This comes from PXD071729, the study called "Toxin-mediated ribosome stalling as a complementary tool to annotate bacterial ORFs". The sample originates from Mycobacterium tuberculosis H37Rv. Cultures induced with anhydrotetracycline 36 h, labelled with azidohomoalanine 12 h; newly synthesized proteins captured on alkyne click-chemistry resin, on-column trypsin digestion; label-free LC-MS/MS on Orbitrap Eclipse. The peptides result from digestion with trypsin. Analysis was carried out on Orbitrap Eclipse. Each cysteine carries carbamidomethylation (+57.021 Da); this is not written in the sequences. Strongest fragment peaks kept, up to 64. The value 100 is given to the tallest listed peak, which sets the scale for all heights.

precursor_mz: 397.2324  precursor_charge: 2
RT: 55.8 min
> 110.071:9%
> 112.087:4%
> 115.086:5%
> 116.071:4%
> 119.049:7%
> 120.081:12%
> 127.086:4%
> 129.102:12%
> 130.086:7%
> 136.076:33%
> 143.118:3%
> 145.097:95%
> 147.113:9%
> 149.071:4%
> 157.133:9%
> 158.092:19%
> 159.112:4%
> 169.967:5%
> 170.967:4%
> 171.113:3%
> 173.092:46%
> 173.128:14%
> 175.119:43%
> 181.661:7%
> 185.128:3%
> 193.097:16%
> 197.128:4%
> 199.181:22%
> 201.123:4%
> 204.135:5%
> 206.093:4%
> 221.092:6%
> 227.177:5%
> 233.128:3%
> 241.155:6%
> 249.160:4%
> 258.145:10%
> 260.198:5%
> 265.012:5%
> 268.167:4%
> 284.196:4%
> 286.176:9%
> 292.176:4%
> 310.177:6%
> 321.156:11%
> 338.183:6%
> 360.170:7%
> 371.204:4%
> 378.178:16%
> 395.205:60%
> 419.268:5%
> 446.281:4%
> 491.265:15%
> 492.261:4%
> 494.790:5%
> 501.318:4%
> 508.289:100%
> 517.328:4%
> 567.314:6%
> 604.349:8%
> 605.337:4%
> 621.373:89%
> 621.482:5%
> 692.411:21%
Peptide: TALLGYR [high]
Theoretical neutral mass: 792.4494 Da; Mass error: +1.1 ppm; Intensity explained: 75%; Cleavages seen: 6 of 6; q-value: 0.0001; Residues the ladder does not order: none
Interpreted peaks: y4 = 508.289, a2 = 145.097, y5 = 621.373, y3 = 395.205, b2 = 173.092, y1 = 175.119, imm Y = 136.076, int. LL-28 = 199.181, y6 = 692.411, y1-17 = 158.092, int. GY-28 = 193.097, y3-17 = 378.178, y4-17 = 491.265, y2-17 = 321.156, b3 = 286.176, int. AL-28 = 157.133, y5-17 = 604.349, int. GY = 221.092, y2 = 338.183, int. LL = 227.177, b3-18 = 268.167, int. LLG = 284.196, imm R-17 = 112.087, int. LG = 171.113, int. AL = 185.128, int. LG-28 = 143.118